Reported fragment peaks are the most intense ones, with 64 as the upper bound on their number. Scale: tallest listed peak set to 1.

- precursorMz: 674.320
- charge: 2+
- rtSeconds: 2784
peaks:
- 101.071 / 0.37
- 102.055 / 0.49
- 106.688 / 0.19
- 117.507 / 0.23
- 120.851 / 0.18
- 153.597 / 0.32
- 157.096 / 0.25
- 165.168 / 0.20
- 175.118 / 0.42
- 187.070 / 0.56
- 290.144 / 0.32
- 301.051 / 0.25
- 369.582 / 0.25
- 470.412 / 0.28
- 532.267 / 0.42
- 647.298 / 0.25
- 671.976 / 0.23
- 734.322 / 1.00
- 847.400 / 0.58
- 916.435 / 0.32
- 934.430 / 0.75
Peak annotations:
m/z 101.071: imm. Q
m/z 102.055: imm. E
m/z 157.096: b2
m/z 175.118: y1
m/z 187.070: int. GE
m/z 290.144: y2
m/z 532.267: y4
m/z 647.298: y5
m/z 734.322: y6
m/z 847.400: y7
m/z 916.435: y8-H2O
m/z 934.430: y8
Rank 1: VGEQSLSDLEDR
Posterior probability: 0.99
PTMs: none; Matched intensity: 73%; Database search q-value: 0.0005; Species: Nitrospira moscoviensis; Neutral mass: 1346.625 Da; Order not fixed by the main ion series: V1-G2, E3-Q4, L9-E10

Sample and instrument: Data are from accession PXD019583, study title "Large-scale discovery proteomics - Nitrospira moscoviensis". Source organism: Nitrospira moscoviensis. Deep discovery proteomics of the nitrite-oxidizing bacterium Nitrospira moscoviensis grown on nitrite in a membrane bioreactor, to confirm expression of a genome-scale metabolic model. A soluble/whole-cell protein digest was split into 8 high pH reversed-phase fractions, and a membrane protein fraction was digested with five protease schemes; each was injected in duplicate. The sample: run type: fraction series; strain: M-1; genome: NZ_CP011801.1; material: cells; medium: NOB mineral salts medium with nitrite; setting: membrane bioreactor, steady state; extract: soluble protein fraction, high pH reversed-phase fractionated; fraction: high pH fraction 1. Protein digestion was performed with trypsin. Mass spectrometer: Q Exactive.